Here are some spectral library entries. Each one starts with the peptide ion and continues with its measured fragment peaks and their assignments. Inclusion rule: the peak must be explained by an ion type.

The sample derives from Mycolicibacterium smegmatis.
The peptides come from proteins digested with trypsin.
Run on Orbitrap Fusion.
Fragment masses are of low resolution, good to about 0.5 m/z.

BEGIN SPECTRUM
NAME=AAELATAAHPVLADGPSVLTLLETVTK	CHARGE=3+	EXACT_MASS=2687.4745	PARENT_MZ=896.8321
# mz|Relative intensity|label
143.1|821|b2+
147.1|423|y1+
248.2|817|y2+
272.1|732|b3+
347.2|339|y3+
385.1|469|b4+
448.3|458|y4+
577.3|863|y5+
690.4|583|y6+
803.5|333|y7+
836.5|331|b18++ or b9+
904.5|1000|y8+
905.4|332|y8+ M+1
1017.7|990|y9+
1018.6|526|y9+ M+1
1331.6|391|b14+
1388.7|375|b15+
END SPECTRUM
Estimated confidence: almost certain